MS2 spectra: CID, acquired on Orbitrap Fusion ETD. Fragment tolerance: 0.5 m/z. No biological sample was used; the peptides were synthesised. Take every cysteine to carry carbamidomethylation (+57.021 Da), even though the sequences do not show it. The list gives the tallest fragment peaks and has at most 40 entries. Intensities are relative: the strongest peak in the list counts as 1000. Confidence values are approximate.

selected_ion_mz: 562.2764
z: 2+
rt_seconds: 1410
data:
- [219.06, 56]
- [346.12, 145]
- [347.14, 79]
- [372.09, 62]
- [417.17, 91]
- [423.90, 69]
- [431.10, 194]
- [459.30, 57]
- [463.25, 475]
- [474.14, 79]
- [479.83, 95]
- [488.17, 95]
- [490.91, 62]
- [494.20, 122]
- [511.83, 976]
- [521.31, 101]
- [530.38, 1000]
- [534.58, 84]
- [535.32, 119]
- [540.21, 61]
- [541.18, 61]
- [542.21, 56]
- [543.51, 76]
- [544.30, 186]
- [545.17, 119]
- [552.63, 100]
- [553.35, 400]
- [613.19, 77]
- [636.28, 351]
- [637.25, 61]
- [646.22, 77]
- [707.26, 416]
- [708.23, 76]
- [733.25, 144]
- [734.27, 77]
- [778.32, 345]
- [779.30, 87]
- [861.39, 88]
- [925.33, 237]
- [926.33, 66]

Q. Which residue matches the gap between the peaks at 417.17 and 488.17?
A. For a gap of 71.00, the match is alanine (A), with residue mass 71.04.

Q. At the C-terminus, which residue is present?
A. K = lysine.

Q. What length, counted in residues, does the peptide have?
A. The peptide is 11 residues long.

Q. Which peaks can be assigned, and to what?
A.
346.12 b3
347.14 y3
417.17 b4
463.25 y9(2+)
488.17 b5
494.20 y4
511.83 y10(2+)
553.35 precursor-H2O(2+)
613.19 b7-NH3
636.28 y6
637.25 y6 isotope
707.26 y7
708.23 y7 isotope
778.32 y8
779.30 y8 isotope
925.33 y9
926.33 y9 isotope

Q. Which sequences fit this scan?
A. TPM[Oxidation]AAAAFAEK
Estimated confidence: 0.99
Next best: nothing close

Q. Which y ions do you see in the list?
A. y3, y4, y6, y7, y8, y9 and y10.

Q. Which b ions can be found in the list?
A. b3, b4 and b5.